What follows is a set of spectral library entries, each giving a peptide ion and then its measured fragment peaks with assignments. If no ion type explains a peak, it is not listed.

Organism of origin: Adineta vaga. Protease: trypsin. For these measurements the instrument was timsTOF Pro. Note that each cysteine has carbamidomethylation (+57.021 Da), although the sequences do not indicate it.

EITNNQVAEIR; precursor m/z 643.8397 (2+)
```text
> 215.1400:18 a2
> 243.1326:9 b2
> 288.2032:30 y2
> 326.1703:10 b3-H2O
> 344.1790:8 b3
> 417.2465:39 y3
> 488.2843:100 y4
> 522.7754:14 y9++
> 554.2571:9 b5-H2O
> 572.2693:9 b5
> 587.3516:96 y5
> 635.3286:16 prec-NH3++
> 682.3112:8 b6-H2O
> 698.3832:13 y6-NH3
> 715.4119:52 y6
> 812.4257:16 y7-NH3
> 829.4542:50 y7
> 943.4978:44 y8
> 1027.5144:13 y9-NH3
> 1044.5422:89 y9
```
Reliability: confident

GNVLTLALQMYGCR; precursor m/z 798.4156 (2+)
```text
> 271.1406:27 b3
> 384.2257:15 b4
> 392.1740:18 y3
> 467.2622:26 b5-H2O
> 555.2371:42 y4
> 580.3477:21 b6-H2O
> 598.3525:17 b6
> 651.3839:19 b7-H2O
> 652.3690:27 b7-NH3
> 669.3948:20 b7
> 686.2787:57 y5
> 765.4579:14 b8-NH3
> 782.4755:10 b8
> 789.4136:17 prec-H2O++
> 814.3329:66 y6
> 927.4147:63 y7
> 998.4526:100 y8
> 1111.5370:42 y9
> 1212.5886:41 y10
> 1213.5835:41 y10 isotope
> 1325.6697:11 y11
```
Reliability: fairly confident

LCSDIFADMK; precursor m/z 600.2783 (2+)
```text
> 246.1261:3 a2
> 274.1252:7 b2
> 278.1545:23 y2
> 316.1508:8 int SDI
> 334.1409:20 int FAD
> 345.0867:5 int CSD-H2O
> 363.0975:19 int CSD
> 393.1808:22 y3
> 447.2246:8 int DIFA
> 448.1887:9 a4
> 458.1700:6 b4-H2O
> 463.2179:12 int SDIF
> 464.2207:40 y4
> 476.1837:17 b4
> 534.7278:6 y9-H2O++
> 543.7370:8 y9++
> 611.2869:58 y5
> 724.3719:24 y6
> 839.3972:32 y7
> 908.4114:3 y8-H2O
> 926.4305:100 y8
> 1069.4514:2 y9-NH3
> 1086.4596:37 y9
```
Reliability: confident

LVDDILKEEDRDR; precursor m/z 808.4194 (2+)
```text
> 290.1468:8 y2
> 344.1483:8 int DDI
> 428.2394:10 y3-H2O
> 429.2239:7 y3-NH3
> 443.2132:26 b4
> 446.2467:15 y3
> 528.3059:19 a5
> 530.7740:13 y8++
> 543.2653:5 y4-H2O
> 544.2415:5 y4-NH3
> 556.2947:11 b5
> 587.3152:71 y9++
> 636.3182:5 y10-NH3++
> 644.8315:49 y10++
> 669.3838:11 b6
> 673.2936:13 y5-NH3
> 690.3146:6 y5
> 693.3378:5 y11-H2O++
> 702.3404:12 y11++
> 721.3619:5 b12++
> 743.3651:6 y12-NH3++
> 751.8785:6 y12++
> 799.4162:51 prec-H2O++
> 799.9097:100 prec-NH3++
> 801.3545:4 y6-H2O
> 819.3599:11 y6
> 926.5120:11 b8
> 930.4246:6 y7-NH3
> 947.4559:5 y7
> 1156.5979:5 y9-NH3
> 1386.6476:6 y11-NH3
> 1441.7198:6 b12
> 1442.7142:8 b12 isotope
```
Reliability: confident

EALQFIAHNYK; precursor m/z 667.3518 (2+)
```text
> 242.1514:7 int LQ
> 248.1400:5 int QF-CO
> 276.1341:13 int QF
> 292.1665:4 y2-H2O
> 296.1614:18 b3-H2O
> 314.1676:5 b3
> 323.1480:11 int AHN
> 389.2184:6 int LQF
> 407.1931:5 y3-NH3
> 415.1741:10 int HNY
> 424.2219:35 y3
> 425.2025:4 b4-NH3
> 442.2297:20 b4
> 469.2545:6 int FIAH
> 502.2546:17 y8-NH3++
> 510.7670:8 y8++
> 544.2497:9 y4-NH3
> 561.2838:61 y4
> 567.3101:13 y9++
> 589.2983:16 b5
> 602.8292:7 y10++
> 632.3166:85 y5
> 658.3459:28 prec-H2O++
> 702.3892:5 b6
> 745.4008:86 y6
> 892.4688:100 y7
> 1003.5063:28 y8-NH3
> 1004.5024:30 y8-NH3 isotope
> 1020.5273:33 y8
> 1133.6091:11 y9
```
Reliability: confident

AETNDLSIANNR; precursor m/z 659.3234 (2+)
```text
> 331.1266:9 int TND
> 403.2048:18 y3
> 474.2432:48 y4
> 587.3257:31 y5
> 674.3588:100 y6
> 787.4435:33 y7
> 902.4736:28 y8
> 1016.5137:22 y9
> 1117.5627:8 y10
```
Reliability: confident